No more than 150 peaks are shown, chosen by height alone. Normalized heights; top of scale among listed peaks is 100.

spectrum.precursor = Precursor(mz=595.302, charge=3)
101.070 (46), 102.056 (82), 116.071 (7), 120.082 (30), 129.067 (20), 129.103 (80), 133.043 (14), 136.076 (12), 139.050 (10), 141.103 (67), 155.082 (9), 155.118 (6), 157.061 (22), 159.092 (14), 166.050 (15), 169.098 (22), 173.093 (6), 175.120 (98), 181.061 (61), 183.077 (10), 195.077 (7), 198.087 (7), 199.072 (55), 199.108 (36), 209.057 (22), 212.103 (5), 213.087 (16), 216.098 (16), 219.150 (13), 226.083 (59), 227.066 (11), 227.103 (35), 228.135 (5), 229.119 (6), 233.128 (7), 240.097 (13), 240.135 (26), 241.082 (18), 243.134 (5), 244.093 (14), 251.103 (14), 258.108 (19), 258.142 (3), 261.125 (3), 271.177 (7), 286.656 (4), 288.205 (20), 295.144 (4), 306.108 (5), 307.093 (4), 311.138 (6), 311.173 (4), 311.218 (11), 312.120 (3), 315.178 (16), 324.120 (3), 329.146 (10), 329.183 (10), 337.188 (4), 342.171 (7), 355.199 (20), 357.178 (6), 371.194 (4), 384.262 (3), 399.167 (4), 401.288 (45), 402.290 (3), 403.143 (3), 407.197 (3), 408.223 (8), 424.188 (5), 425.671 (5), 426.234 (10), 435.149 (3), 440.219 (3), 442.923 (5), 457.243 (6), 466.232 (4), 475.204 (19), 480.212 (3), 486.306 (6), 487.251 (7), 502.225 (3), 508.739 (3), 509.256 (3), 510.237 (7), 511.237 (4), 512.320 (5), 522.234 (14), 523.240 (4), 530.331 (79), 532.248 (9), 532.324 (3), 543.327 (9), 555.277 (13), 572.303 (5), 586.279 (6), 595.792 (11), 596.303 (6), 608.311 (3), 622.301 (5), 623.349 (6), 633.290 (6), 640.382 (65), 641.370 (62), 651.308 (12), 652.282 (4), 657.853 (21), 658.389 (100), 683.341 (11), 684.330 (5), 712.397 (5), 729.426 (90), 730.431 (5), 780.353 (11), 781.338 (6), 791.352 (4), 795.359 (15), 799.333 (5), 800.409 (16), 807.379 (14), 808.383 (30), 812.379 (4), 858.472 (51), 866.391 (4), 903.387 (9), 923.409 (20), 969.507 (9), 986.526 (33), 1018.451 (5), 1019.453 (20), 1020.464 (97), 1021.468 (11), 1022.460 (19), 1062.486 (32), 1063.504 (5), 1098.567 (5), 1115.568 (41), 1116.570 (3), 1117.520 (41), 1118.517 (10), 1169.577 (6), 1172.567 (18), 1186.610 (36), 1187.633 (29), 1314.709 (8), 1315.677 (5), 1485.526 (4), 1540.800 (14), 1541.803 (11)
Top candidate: ENPEKAEQEAQELLR
ID confidence: 99%
Formula: C74H122N22O29
Calculated monoisotopic mass: 1782.8748 Da
Intensity explained: 50%
Backbone bonds with an ion: 12 of 14
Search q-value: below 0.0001
Neutral mass: 1782.884 Da
Order not fixed by the main ion series: E1-N2, P3-E4
Annotation: 101.070 imm. Q; 102.056 a1; 175.120 y1; 199.108 PE-CO internal; 212.103 NP internal; 216.098 a2; 226.083 b2-H2O; 227.066 b2-NH3; 227.103 PE internal; 240.097 EQ-H2O internal; 243.134 EL internal; 244.093 b2; 258.108 EQ internal; 271.177 y2-NH3; 288.205 y2; 311.138 AEQ-H2O internal; 311.173 EKA-H2O internal; 324.120 b3-NH3; 329.146 AEQ internal; 329.183 EKA internal; 337.188 PEK-H2O internal; 355.199 PEK internal; 371.194 QEL internal; 384.262 y3-NH3; 401.288 y3; 402.290 y3 isotope; 426.234 PEKA internal; 457.243 KAEQ internal; 512.320 y4-H2O; 530.331 y4; 555.277 PEKAE internal; 640.382 y5-H2O; 641.370 y5-NH3; 651.308 b6-H2O; 657.853 y11 2+; 658.389 y5; 683.341 PEKAEQ internal; 712.397 y6-NH3; 729.426 y6; 730.431 y6 isotope; 780.353 b7-H2O; 781.338 b7-NH3; 858.472 y7; 969.507 y8-NH3; 986.526 y8; 1115.568 y9; 1116.570 y9 isotope; 1169.577 y10-NH3; 1186.610 y10; 1314.709 y11; 1540.800 y13; 1541.803 y13 isotope

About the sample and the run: Sample details: material: cell pellet. Protein digestion was performed with trypsin. Note that the instrument was Q Exactive.